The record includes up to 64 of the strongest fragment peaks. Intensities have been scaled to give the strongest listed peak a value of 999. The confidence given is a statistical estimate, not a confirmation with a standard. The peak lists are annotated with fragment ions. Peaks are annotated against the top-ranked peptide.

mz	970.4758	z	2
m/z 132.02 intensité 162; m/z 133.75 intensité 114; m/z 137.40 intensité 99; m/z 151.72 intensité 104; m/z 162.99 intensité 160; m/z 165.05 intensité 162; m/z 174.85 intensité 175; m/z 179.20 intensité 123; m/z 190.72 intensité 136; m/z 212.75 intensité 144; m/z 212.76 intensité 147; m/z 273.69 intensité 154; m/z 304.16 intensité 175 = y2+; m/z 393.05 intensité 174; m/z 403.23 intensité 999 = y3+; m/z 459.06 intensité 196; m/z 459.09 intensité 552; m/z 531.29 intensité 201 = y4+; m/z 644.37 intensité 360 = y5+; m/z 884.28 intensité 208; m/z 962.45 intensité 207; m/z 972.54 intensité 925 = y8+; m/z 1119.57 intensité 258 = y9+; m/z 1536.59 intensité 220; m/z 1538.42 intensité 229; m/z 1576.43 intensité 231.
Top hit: IDEFTSQM[Oxidation]SQLLQVER, 90%
Calculated mass: 1938.9357 Da
Precursor error: +0.7 ppm
Bonds covered: 6 of 15
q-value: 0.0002
Order not fixed by the main ion series: I1-Q7, S9-L11, E15-R16

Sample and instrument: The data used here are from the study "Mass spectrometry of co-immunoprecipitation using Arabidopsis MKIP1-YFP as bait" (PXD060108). Sample organism: Arabidopsis thaliana. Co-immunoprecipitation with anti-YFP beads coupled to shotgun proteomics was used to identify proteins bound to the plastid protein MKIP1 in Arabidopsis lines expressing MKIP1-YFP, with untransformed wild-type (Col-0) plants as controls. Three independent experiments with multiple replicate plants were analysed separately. The sample: strain: Col-0; extract: anti-YFP co-immunoprecipitate. The digesting enzyme was trypsin. The data come from Q Exactive. The software merged each recognised isotope cluster into one peak at charge 1.